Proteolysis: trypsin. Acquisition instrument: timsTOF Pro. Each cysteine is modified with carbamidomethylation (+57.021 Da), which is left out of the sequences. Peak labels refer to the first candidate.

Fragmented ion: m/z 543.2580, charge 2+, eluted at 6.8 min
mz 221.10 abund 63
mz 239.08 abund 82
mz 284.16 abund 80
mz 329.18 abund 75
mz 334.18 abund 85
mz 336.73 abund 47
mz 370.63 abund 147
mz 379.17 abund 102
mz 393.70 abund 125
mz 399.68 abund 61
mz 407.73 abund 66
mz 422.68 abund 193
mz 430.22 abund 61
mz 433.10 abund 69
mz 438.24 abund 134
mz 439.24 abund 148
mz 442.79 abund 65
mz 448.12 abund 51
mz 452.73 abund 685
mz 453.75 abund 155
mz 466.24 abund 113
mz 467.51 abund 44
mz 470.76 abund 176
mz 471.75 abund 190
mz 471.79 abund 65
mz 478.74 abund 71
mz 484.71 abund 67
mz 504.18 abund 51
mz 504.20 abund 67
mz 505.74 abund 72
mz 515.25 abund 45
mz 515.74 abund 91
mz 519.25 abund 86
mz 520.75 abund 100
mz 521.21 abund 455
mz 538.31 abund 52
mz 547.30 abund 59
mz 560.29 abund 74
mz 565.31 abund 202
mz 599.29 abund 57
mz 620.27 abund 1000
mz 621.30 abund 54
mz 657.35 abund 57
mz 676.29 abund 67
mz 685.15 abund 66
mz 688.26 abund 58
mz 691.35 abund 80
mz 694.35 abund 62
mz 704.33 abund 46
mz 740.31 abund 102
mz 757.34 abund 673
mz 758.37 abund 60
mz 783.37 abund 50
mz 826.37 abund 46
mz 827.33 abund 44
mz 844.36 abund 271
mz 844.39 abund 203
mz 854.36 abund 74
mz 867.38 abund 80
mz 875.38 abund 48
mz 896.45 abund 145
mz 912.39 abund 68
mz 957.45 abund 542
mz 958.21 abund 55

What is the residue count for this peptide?
10 residues.

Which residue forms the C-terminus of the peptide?
Arginine (R).

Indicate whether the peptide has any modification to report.
No, nothing to report.

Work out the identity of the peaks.
* 521.21 = y4
* 620.27 = y5 +V
* 757.34 = y6 +H
* 379.17 = y6 2+
* 844.36 = y7 +S
* 957.45 = y8 +L
* 329.18 = b4
* 466.24 = b5 +H
* 565.31 = b6 +V
* 504.18 = y4-NH3
* 740.31 = y6-NH3
* 826.37 = y7-H2O
* 827.33 = y7-NH3
* 505.74 = y9-H2O 2+
* 547.30 = b6-H2O
* 438.24 = a5

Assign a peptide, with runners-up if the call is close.
GALSHVCGER
Assignment confidence: 99%

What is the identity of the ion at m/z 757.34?
Assignment for m/z 757.34: y6, i.e. the last 6 residues (HVCGER), charge 1+.

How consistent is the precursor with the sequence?
The calculated m/z is 543.2615, so the error is -6.4 ppm.